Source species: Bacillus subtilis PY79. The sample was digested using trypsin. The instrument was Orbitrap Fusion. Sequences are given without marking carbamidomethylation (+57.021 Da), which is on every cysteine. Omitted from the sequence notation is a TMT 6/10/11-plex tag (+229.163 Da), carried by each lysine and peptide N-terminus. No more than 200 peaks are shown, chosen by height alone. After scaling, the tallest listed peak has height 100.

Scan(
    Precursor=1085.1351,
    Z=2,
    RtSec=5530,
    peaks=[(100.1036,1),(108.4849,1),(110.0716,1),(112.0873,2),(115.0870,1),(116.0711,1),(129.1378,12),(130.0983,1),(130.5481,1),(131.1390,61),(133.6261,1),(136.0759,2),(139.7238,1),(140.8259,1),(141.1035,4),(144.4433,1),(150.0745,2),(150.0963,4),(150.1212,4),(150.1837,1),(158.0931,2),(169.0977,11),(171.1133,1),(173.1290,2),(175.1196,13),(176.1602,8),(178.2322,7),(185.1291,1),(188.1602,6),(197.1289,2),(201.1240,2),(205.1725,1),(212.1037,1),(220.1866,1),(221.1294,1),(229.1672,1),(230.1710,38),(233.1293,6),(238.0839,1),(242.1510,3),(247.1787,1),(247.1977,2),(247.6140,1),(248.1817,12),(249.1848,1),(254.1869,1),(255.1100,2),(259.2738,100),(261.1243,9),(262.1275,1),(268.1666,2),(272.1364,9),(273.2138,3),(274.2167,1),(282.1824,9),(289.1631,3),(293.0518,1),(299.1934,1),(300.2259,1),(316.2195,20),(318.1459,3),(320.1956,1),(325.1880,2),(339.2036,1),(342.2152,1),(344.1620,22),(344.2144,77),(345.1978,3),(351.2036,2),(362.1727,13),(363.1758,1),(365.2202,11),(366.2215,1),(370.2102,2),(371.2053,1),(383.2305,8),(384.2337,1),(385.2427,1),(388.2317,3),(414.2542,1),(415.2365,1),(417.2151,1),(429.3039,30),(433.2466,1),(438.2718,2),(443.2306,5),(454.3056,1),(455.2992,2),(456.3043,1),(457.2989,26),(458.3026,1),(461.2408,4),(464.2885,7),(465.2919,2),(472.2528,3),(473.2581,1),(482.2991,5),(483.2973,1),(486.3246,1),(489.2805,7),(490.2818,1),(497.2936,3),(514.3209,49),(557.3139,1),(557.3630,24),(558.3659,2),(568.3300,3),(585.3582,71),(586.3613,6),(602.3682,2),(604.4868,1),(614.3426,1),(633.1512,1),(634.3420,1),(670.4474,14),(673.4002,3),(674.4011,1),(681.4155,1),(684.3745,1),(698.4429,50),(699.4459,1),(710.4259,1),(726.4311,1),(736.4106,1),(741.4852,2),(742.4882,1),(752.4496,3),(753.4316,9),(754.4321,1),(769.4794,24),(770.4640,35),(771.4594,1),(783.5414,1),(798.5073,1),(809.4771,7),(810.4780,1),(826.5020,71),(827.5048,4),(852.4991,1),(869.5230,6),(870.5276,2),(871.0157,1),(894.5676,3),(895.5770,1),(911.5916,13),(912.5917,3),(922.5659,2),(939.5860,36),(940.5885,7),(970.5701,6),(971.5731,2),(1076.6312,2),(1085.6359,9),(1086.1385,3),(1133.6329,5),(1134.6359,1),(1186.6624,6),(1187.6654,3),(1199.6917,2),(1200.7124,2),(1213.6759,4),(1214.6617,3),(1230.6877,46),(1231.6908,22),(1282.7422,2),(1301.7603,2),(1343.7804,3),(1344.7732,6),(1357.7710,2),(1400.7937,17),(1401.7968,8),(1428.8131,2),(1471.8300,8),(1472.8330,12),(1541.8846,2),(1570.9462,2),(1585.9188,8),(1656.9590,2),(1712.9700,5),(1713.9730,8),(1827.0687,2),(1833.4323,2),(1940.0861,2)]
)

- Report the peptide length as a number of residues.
  Peptide length = 19 residues.

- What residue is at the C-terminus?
  R (arginine).

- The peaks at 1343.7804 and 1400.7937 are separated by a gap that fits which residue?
  Observed difference: 57.0133. Matching residue: glycine (G). Residue mass: 57.0215.

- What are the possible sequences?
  {"NIGALAGLPYTVPAITVNR": 0.99}

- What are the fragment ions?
  * 112.0873 = Imm-R-NH3
* 129.1378 = tag reporter
* 131.1390 = tag reporter
* 136.0759 = Imm-Y
* 141.1035 = int(PA-CO)
* 158.0931 = y1-NH3
* 169.0977 = int(PA)
* 171.1133 = int(IG)
* 173.1290 = int(TV-CO)
* 175.1196 = y1
* 185.1291 = int(AL)
* 197.1289 = int(VP)
* 201.1240 = int(TV)
* 230.1710 = cleaved tag
* 233.1293 = int(PY-CO)
* 242.1510 = int(IGA)
* 261.1243 = int(PY)
* 262.1275 = int(PY)+i
* 268.1666 = int(GLP)
* 272.1364 = y2-NH3
* 282.1824 = int(PAI)
* 289.1631 = y2
* 316.2195 = a1
* 339.2036 = int(AGLP)
* 344.1620 = int(PYT-H2O)
* 344.2144 = b1
* 362.1727 = int(PYT)
* 363.1758 = int(PYT)+i
* 371.2053 = y3-NH3
* 383.2305 = int(PAIT)
* 384.2337 = int(PAIT)+i
* 385.2427 = int(AITV)
* 388.2317 = y3
* 429.3039 = a2
* 457.2989 = b2
* 458.3026 = b2+i
* 461.2408 = int(PYTV)
* 472.2528 = y4-NH3
* 473.2581 = y4-NH3+i
* 482.2991 = int(PAITV)
* 486.3246 = a3
* 489.2805 = y4
* 490.2818 = y4+i
* 497.2936 = b3-NH3
* 514.3209 = b3
* 557.3630 = a4
* 558.3659 = a4+i
* 568.3300 = b4-NH3
* 585.3582 = b4
* 586.3613 = b4+i
* 602.3682 = y5
* 670.4474 = a5
* 673.4002 = y6
* 674.4011 = y6+i
* 681.4155 = b5-NH3
* 698.4429 = b5
* 699.4459 = b5+i
* 741.4852 = a6
* 742.4882 = a6+i
* 752.4496 = b6-NH3
* 753.4316 = y7-NH3
* 754.4321 = y7-NH3+i
* 769.4794 = b6
* 798.5073 = a7
* 809.4771 = b7-NH3
* 810.4780 = b7-NH3+i
* 826.5020 = b7
* 827.5048 = b7+i
* 852.4991 = y8-NH3
* 869.5230 = y8
* 870.5276 = y8+i
* 911.5916 = a8
* 912.5917 = a8+i
* 922.5659 = b8-NH3
* 939.5860 = b8
* 940.5885 = b8+i
* 970.5701 = y9
* 971.5731 = y9+i
* 1076.6312 = precursor-NH3^2
* 1133.6329 = y10
* 1134.6359 = y10+i
* 1230.6877 = y11
* 1231.6908 = y11+i
* 1282.7422 = b11-H2O
* 1343.7804 = y12
* 1400.7937 = y13
* 1401.7968 = y13+i
* 1471.8300 = y14
* 1472.8330 = y14+i
* 1712.9700 = y17
* 1713.9730 = y17+i

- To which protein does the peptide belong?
  3-ketoacyl-CoA thiolase (fadA, O32177), residues 70 to 88.

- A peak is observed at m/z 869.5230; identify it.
  The identity of the m/z 869.5230 peak is y8: the last 8 residues (VPAITVNR), charge 1+.

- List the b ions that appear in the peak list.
  b1, b2, b3, b4, b5, b6, b7 and b8.

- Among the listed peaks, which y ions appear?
  y1, y2, y3, y4, y5, y6, y8, y9, y10, y11, y12, y13, y14 and y17.